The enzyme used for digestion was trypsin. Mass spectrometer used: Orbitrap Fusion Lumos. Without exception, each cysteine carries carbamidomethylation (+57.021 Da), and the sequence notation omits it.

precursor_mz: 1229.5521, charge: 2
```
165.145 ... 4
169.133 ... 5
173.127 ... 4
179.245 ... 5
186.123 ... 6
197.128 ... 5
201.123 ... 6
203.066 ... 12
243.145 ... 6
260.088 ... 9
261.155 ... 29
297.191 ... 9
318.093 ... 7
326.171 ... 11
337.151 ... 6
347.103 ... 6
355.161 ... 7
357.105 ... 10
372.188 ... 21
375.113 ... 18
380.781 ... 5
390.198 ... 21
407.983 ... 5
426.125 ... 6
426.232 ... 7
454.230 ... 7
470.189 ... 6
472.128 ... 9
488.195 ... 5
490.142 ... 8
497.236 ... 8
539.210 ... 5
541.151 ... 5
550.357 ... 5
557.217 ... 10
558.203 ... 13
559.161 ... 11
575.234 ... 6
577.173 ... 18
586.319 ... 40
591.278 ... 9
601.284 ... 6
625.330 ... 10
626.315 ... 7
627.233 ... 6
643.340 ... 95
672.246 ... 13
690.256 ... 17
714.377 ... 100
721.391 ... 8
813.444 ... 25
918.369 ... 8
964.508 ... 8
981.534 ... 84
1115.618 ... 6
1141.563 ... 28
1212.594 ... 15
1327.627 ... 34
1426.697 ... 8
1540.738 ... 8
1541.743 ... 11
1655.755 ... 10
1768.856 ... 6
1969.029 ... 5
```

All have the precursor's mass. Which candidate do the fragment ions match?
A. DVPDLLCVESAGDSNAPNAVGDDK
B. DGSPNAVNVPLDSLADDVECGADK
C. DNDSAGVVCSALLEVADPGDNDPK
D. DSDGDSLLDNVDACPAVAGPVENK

DSDGDSLLDNVDACPAVAGPVENK (D).

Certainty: very high
Assigned peaks: y2 at 261.16; y3 at 390.20; y5 at 586.32; y6 at 643.34; y7 at 714.38; y8 at 813.44; y10 at 981.53; y11 at 1141.56; y12 at 1212.59; y13 at 1327.63; y14 at 1426.70; y15 at 1540.74; y16 at 1655.76; y17 at 1768.86; b2 at 203.07; b3 at 318.09; b4 at 375.11; b5 at 490.14; b6 at 577.17; b7 at 690.26; b9 at 918.37; y2-18 at 243.15; y3-18 at 372.19; y6-18 at 625.33; y6-17 at 626.32; y10-17 at 964.51; b4-18 at 357.11; b5-18 at 472.13; b6-18 at 559.16; b7-18 at 672.25; internal PV-28 at 169.13; internal SL-28 at 173.13; internal PV at 197.13; internal SL at 201.12; internal SDG at 260.09; internal PVE at 326.17; internal DAC at 347.10; y15 13C at 1541.74